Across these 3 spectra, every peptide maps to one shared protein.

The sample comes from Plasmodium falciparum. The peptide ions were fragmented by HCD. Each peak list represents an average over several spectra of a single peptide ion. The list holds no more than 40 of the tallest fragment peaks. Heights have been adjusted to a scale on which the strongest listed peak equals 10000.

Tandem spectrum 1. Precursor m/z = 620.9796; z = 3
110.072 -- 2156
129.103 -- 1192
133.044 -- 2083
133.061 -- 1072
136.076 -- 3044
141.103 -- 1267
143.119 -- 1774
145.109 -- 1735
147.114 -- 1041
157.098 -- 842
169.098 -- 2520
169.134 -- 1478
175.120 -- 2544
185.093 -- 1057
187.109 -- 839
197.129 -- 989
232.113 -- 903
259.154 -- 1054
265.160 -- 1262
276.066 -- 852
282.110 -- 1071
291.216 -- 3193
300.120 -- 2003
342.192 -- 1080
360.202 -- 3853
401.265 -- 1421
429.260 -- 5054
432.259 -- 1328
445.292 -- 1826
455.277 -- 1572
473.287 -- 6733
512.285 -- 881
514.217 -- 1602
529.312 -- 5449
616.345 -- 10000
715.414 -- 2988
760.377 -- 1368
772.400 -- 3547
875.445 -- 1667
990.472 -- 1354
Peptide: (itraq4)-NTIPSDVDC(cam)VSPSGIR
P(correct): 0.99
Labelled peaks: [(133.044, "imm(C(cam))"), (145.109, "intact tag"), (157.098, "int. PS-CO"), (169.098, "int. VS-H2O"), (175.120, "y1"), (185.093, "int. PS"), (187.109, "int. VS"), (259.154, "b1"), (265.160, "y5^2"), (276.066, "int. DC(cam)"), (282.110, "int. PSD-H2O"), (300.120, "int. PSD"), (342.192, "b2-H2O"), (360.202, "b2"), (432.259, "y4"), (445.292, "a3"), (455.277, "b3-H2O"), (473.287, "b3"), (512.285, "y5-NH3"), (514.217, "int. PSDVD"), (529.312, "y5"), (616.345, "y6"), (715.414, "y7"), (772.400, "b6"), (875.445, "y8"), (990.472, "y9")]

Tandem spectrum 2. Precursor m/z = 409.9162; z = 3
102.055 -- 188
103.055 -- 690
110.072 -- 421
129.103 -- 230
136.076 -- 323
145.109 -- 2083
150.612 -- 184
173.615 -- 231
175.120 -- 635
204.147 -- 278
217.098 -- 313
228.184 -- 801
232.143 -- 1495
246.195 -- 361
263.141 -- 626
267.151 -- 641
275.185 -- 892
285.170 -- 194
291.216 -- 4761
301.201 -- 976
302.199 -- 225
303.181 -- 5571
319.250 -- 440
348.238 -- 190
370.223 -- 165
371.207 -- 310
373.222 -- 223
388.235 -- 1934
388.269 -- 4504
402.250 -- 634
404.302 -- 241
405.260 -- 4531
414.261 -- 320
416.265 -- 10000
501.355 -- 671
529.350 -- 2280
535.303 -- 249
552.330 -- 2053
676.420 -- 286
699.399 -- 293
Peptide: (itraq4)-SALIFFNK(itraq4)
P(correct): 0.99
Labelled peaks: [(145.109, "intact tag"), (204.147, "a1"), (232.143, "b1"), (275.185, "a2"), (285.170, "b2-H2O"), (291.216, "y1"), (303.181, "b2"), (388.235, "y2-NH3"), (388.269, "a3"), (405.260, "y2"), (416.265, "b3"), (501.355, "a4"), (529.350, "b4"), (535.303, "y3-NH3"), (552.330, "y3"), (676.420, "b5"), (699.399, "y4")]

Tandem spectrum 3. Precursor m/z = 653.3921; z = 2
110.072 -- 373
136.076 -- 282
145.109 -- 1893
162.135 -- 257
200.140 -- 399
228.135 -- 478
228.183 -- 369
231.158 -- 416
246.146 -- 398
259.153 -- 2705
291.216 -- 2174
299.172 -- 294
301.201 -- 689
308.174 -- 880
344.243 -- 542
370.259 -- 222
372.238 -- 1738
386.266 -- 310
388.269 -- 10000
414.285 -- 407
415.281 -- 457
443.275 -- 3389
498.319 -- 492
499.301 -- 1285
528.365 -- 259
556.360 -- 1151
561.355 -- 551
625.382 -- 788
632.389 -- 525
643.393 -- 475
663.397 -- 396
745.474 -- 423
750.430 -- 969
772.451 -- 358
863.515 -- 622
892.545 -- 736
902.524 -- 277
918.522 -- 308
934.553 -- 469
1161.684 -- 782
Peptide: (itraq4)-NLALSFQPK(itraq4)
P(correct): 0.99
Labelled peaks: [(145.109, "intact tag"), (231.158, "a1"), (259.153, "b1"), (291.216, "y1"), (344.243, "a2"), (370.259, "y2-H2O"), (372.238, "b2"), (388.269, "y2"), (415.281, "a3"), (443.275, "b3"), (498.319, "y3-H2O"), (499.301, "y3-NH3"), (528.365, "a4"), (556.360, "b4"), (625.382, "b5-H2O"), (643.393, "b5"), (663.397, "y4"), (750.430, "y5"), (772.451, "b6-H2O"), (863.515, "y6"), (918.522, "b7"), (934.553, "y7")]

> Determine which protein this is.
Serine hydroxymethyltransferase (SHMT, Q8I566).

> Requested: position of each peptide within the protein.
NLALSFQPK (168-176), SALIFFNK (244-251), NTIPSDVDCVSPSGIR (356-371).

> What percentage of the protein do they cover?
Covered residues: 33/442 (7%).